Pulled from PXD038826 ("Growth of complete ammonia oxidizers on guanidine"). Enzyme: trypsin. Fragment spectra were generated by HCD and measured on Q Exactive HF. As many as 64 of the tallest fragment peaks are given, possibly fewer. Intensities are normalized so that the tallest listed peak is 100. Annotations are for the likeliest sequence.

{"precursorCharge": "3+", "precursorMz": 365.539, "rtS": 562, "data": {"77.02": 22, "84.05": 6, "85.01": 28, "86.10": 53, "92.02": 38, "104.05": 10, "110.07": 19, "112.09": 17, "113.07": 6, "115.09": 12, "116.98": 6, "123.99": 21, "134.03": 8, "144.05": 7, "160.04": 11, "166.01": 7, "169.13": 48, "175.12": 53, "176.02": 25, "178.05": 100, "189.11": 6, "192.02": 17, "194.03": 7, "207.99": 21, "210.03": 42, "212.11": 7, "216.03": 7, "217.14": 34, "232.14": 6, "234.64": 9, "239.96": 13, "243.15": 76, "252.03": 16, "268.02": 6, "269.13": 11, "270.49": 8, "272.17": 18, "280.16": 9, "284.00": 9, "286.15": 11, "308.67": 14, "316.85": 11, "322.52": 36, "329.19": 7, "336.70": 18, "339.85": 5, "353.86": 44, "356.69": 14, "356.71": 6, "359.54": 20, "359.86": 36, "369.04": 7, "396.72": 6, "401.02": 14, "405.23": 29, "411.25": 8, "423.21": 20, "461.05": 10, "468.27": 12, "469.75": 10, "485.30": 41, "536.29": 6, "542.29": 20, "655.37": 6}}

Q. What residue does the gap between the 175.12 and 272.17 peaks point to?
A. Between the peaks lies a gap of 97.05, matching proline (P), for which the residue mass is 97.05.

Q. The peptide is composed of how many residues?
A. The peptide has 8 residues.

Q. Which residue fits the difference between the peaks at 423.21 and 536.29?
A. The residue mass of leucine or isoleucine (L/I) is 113.08, which matches the gap of 113.08.

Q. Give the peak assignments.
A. 175.12 (y1); 86.10 (immonium L/I); 359.86 (precursor-NH3^3); 322.52 (y7^3); 405.23 (y6^2); 423.21 (b3); 542.29 (y4-NH3); 359.54 (precursor-H2O^3); 110.07 (immonium H); 272.17 (y2); 336.70 (y5^2); 112.09 (immonium R-NH3); 286.15 (b2); 269.13 (b2-NH3); 104.05 (immonium M); 280.16 (y4^2); 270.49 (y6^3); 411.25 (y3-NH3); 212.11 (b3^2); 84.05 (immonium E-H2O); 536.29 (b4); 396.72 (y6-NH3^2); 655.37 (y5-NH3)

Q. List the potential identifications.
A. ERHLMRPR [0.98]